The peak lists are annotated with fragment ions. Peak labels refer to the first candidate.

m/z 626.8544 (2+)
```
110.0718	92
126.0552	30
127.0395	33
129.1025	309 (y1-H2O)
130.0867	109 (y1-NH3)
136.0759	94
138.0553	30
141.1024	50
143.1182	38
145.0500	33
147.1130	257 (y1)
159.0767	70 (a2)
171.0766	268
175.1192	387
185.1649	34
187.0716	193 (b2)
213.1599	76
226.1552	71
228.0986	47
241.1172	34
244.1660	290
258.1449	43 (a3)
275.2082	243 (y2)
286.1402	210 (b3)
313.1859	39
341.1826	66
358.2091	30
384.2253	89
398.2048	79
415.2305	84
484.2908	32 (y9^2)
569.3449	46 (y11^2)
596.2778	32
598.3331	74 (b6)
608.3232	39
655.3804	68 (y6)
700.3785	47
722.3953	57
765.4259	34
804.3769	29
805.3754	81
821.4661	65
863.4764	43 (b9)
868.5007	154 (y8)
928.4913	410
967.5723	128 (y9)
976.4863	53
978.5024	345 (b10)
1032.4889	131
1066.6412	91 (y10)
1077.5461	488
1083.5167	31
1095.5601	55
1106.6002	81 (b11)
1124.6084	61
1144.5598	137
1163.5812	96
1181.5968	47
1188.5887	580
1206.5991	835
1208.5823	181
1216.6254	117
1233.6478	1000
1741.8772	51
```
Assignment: DAVVGRPPADKK [very strong, 99%]
Modifications: none
Theoretical neutral mass: 1251.6935 Da
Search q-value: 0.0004
Observed mass: 1251.694 Da

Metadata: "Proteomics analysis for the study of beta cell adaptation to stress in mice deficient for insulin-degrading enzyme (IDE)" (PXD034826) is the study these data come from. Species of origin: Mus musculus. Sample conditions: strain: NOD; material: pancreatic islets. Protein digestion was performed with trypsin. MS/MS acquired on timsTOF. Charge deconvolution was applied to those fragments whose charge was readable.